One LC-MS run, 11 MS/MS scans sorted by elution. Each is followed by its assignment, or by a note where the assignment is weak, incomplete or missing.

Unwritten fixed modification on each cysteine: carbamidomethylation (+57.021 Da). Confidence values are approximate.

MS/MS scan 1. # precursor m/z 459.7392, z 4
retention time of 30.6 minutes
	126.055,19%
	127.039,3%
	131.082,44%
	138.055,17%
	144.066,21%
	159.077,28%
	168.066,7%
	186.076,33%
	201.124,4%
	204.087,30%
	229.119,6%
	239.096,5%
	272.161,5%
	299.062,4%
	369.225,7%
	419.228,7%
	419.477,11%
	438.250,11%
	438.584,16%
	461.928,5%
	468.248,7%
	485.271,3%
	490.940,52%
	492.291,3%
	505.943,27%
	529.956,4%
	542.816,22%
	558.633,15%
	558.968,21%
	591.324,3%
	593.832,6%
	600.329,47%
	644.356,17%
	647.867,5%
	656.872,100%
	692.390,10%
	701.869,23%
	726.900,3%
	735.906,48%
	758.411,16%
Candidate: SALDTAARSTKPPR with O-linked sugar of composition HexNAc1Hex1 (+365.132 Da); the site is not settled
Estimated probability: 90%
Runners-up: none
Observed mass: 1834.928 Da
What each peak is:
ion	m/z
a2	131.082
oxonium HexNAc fragment	138.055
oxonium HexNAc fragment	144.066
b2	159.077
oxonium HexNAc-2H2O	168.066
oxonium HexNAc-H2O	186.076
internal LD-CO	201.124
oxonium HexNAc	204.087
internal LD	229.119
b3	272.161
y3	369.225
Y1++++	419.228
Y1++++ M+1	419.477
y12+++	438.250
y12+++ M+1	438.584
y13+++	461.928
Y0+++	490.940
y9++	492.291
y10++	542.816
Y1+++	558.633
Y1+++ M+1	558.968
b12-H2O++	591.324
b12++	600.329
y12-H2O++	647.867
y12++	656.872
y13++	692.390
Y0++	735.906

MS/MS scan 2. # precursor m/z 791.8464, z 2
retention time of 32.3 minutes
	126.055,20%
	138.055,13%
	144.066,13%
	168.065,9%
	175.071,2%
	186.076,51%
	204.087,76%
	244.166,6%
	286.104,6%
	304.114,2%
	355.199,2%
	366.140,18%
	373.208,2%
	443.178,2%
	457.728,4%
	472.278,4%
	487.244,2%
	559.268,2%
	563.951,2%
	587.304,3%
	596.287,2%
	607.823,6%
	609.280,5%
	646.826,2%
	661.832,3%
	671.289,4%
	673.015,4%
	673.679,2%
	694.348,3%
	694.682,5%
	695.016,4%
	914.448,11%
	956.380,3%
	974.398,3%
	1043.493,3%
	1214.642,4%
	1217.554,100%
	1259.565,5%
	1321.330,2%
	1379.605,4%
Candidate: SSEPTEDVEPK with O-linked sugar of composition HexNAc1Hex1 (+365.132 Da); the site is not settled
Estimated probability: 90%
Runners-up: none
Observed mass: 1581.678 Da
What each peak is:
ion	m/z
oxonium HexNAc fragment	138.055
oxonium HexNAc fragment	144.066
oxonium HexNAc-2H2O	168.065
b2	175.071
oxonium HexNAc-H2O	186.076
oxonium HexNAc	204.087
y2	244.166
b3-H2O	286.104
b3	304.114
y3-H2O	355.199
oxonium HexHexNAc	366.140
y3	373.208
internal PTED	443.178
y8++	457.728
y4	472.278
y5	587.304
Y0++	609.280
internal PTEDVE	671.289
y8	914.448
b9-H2O	956.380
b9	974.398
y9	1043.493
Y0	1217.554

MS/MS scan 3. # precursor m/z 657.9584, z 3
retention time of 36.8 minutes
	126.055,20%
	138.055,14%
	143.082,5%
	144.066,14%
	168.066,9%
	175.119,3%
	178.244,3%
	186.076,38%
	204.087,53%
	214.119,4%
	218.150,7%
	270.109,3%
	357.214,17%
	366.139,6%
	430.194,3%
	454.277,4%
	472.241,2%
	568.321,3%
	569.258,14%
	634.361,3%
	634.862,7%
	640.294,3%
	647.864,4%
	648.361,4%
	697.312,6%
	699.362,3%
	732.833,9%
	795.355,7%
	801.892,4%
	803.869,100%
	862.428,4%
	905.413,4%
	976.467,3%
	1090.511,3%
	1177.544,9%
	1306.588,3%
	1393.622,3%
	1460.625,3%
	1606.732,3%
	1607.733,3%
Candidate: AAASESNNYMNHVAK with O-linked sugar of composition HexNAc1Hex1 (+365.132 Da); the site is not settled
Estimated probability: 90%
Runners-up: none
Observed mass: 1970.853 Da
What each peak is:
ion	m/z
oxonium HexNAc fragment	138.055
b2	143.082
oxonium HexNAc fragment	144.066
oxonium HexNAc-2H2O	168.066
oxonium HexNAc-H2O	186.076
oxonium HexNAc	204.087
b3	214.119
y2	218.150
oxonium HexHexNAc	366.139
b5	430.194
y4	454.277
y5	568.321
y12++	697.312
y6	699.362
y13++	732.833
Y0++	803.869
y7	862.428
Y1++	905.413
y8	976.467
y9	1090.511
y10	1177.544
y11	1306.588
y12	1393.622
b14	1460.625
Y0	1606.732
Y0 M+1	1607.733

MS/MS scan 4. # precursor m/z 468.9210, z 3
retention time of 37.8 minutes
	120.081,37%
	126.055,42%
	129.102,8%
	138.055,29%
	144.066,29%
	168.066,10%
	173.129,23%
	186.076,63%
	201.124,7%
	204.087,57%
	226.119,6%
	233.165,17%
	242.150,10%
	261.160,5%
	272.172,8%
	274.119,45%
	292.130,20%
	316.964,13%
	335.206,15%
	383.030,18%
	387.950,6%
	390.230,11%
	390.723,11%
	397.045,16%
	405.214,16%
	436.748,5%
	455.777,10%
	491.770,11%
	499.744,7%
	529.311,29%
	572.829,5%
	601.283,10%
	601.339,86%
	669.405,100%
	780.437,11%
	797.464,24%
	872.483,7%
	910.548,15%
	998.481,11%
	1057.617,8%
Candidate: GSFLQPTAKPR, carrying O-linked sugar of composition HexNAc1 (+203.079 Da) at an undetermined site
Estimated probability: 90%
Runners-up: none
Observed mass: 1403.741 Da
What each peak is:
ion	m/z
immonium F	120.081
oxonium HexNAc fragment	138.055
oxonium HexNAc fragment	144.066
oxonium HexNAc-2H2O	168.066
oxonium HexNAc-H2O	186.076
oxonium HexNAc	204.087
internal QP	226.119
internal FL-CO	233.165
internal LQ	242.150
internal FL	261.160
y2	272.172
b3-H2O	274.119
b3	292.130
y6++	335.206
y7-H2O++	390.230
y7-NH3++	390.723
b4	405.214
y8++	455.777
y9++	529.311
y10++	572.829
Y0++	601.339
y6	669.405
y7-NH3	780.437
y7	797.464
y8	910.548
y9	1057.617

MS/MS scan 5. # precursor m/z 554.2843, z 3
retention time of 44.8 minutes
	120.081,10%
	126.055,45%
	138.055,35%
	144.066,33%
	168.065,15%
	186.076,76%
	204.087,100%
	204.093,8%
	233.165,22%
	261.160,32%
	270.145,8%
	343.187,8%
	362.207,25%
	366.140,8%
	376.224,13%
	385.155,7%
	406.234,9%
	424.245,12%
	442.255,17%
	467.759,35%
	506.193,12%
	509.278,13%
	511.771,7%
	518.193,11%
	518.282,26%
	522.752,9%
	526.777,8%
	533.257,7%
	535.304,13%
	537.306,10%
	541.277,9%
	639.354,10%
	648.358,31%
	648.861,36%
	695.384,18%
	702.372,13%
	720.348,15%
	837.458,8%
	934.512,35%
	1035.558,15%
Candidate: IFTPAAPVHTNK with O-linked sugar of composition HexNAc1Hex1 (+365.132 Da) (unlocalised)
Estimated probability: 90%
Runners-up: none
Observed mass: 1659.831 Da
What each peak is:
ion	m/z
immonium F	120.081
oxonium HexNAc fragment	138.055
oxonium HexNAc fragment	144.066
oxonium HexNAc-2H2O	168.065
oxonium HexNAc-H2O	186.076
oxonium HexNAc	204.087
a2	233.165
b2	261.160
internal TPA	270.145
b3	362.207
oxonium HexHexNAc	366.140
b9++	467.759
b10-H2O++	509.278
b10++	518.282
Y0++	648.358
Y0++ M+1	648.861
y6	695.384
y8	837.458
b9	934.512
b10	1035.558

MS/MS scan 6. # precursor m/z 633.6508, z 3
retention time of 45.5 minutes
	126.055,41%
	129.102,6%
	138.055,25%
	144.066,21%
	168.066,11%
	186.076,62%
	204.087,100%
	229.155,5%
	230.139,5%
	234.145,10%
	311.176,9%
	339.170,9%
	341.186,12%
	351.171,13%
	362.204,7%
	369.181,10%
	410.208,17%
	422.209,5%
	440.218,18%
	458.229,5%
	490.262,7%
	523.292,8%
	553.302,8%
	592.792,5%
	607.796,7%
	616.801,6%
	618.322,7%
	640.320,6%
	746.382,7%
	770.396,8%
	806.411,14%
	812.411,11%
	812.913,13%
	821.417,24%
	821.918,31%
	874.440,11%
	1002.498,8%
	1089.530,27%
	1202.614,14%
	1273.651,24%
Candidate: none found
Observed mass: 1897.931 Da

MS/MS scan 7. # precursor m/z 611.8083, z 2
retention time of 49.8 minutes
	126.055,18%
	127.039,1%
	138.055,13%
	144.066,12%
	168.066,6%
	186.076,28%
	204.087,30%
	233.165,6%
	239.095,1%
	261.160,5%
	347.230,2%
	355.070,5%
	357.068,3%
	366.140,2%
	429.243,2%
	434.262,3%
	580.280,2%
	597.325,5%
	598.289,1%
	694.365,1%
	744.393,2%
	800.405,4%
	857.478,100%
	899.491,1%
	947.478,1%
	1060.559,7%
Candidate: IFYSSIK with O-linked sugar of composition HexNAc1Hex1 (+365.132 Da); the site is not settled
Estimated probability: 90%
Runners-up: none
Observed mass: 1221.602 Da
What each peak is:
ion	m/z
oxonium HexNAc fragment	138.055
oxonium HexNAc fragment	144.066
oxonium HexNAc-2H2O	168.066
oxonium HexNAc-H2O	186.076
oxonium HexNAc	204.087
a2	233.165
b2	261.160
y3	347.230
oxonium HexHexNAc	366.140
Y0++	429.243
y4	434.262
b5-H2O	580.280
y5	597.325
b5	598.289
y6	744.393
Y0	857.478
Y1	1060.559

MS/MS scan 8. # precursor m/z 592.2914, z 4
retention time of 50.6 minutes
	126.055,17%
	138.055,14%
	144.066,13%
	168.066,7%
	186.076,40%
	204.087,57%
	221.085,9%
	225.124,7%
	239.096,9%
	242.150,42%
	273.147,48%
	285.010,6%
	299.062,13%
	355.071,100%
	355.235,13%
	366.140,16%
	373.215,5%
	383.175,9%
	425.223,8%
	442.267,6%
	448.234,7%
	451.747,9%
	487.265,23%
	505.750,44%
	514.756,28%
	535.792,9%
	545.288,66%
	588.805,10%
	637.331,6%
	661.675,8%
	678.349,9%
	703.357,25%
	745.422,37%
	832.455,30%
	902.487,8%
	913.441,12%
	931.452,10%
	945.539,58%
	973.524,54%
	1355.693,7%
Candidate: unassigned
Observed mass: 2365.136 Da

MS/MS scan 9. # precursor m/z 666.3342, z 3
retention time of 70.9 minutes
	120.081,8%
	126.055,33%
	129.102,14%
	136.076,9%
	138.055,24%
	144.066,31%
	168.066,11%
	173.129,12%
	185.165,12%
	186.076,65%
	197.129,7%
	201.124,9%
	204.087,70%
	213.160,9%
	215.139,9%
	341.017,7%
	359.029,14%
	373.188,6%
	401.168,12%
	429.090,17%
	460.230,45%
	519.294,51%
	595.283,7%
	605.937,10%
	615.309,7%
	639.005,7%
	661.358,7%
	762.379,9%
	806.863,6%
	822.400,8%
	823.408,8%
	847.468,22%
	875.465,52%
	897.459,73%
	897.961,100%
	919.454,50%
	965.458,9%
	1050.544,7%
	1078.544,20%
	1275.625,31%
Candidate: none found
Observed mass: 1995.981 Da

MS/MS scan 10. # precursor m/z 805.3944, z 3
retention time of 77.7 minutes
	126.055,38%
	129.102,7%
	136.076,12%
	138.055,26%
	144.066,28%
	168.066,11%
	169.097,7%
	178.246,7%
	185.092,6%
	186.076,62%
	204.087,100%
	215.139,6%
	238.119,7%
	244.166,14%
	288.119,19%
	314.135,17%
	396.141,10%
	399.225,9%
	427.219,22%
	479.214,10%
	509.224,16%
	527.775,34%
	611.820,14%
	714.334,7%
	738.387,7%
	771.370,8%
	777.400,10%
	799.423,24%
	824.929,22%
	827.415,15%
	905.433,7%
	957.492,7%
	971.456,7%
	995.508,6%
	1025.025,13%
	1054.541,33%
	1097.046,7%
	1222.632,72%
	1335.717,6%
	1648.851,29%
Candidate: SEALPTDLPAPSAPDLTEPK with O-linked sugar of composition HexNAc1Hex1 (+365.132 Da) (unlocalised)
Estimated probability: 90%
Runners-up: none
Observed mass: 2413.161 Da
What each peak is:
ion	m/z
y1-H2O	129.102
oxonium HexNAc fragment	138.055
oxonium HexNAc fragment	144.066
oxonium HexNAc-2H2O	168.066
internal PA	169.097
internal PS	185.092
oxonium HexNAc-H2O	186.076
oxonium HexNAc	204.087
internal LT	215.139
y2	244.166
b3	288.119
internal PTD	314.135
y8-NH3++	427.219
y10++	527.775
y12++	611.820
b7	714.334
y7	799.423
y16++	824.929
b8	827.415
y9	957.492
b10	995.508
Y0++	1025.025
y10	1054.541
y12	1222.632
y13	1335.717
y16	1648.851

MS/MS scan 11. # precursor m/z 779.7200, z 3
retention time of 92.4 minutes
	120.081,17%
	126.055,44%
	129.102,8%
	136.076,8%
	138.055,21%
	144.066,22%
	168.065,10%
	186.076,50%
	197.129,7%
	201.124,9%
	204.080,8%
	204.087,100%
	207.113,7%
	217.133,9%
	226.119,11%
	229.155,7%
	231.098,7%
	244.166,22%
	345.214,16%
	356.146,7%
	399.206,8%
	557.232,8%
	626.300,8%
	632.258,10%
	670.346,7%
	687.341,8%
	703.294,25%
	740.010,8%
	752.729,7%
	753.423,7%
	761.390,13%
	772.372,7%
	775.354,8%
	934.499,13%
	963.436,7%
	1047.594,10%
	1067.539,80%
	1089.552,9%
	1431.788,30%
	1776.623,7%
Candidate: unidentified
Observed mass: 2336.138 Da

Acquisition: The sample derives from Homo sapiens. Human N/TERT-1 keratinocytes, used to build CRISPR/Cas9-engineered organotypic skin tissues, were profiled for O-GalNAc glycoproteome. Digests were desialylated, enriched by Jacalin lectin weak affinity chromatography and fractionated at high pH before ETD/HCD analysis. Cell lysis in RapiGest, reduction/alkylation, trypsin/chymotrypsin/Glu-C digestion, C18 cleanup, neuraminidase, Jacalin LWAC enrichment of O-GalNAc glycopeptides, high-pH reversed-phase fractionation; Orbitrap Fusion Lumos with ETD/HCD. Recorded for this sample: run type: fraction series; strain: N/TERT-1 keratinocytes; material: cells; medium: Keratinocyte Serum-free Medium; extract: Jacalin LWAC O-GalNAc glycopeptide enrichment after neuraminidase; fraction: high pH fraction 3. The protein sample was treated with trypsin for digestion. Spectra were acquired on Orbitrap Fusion Lumos.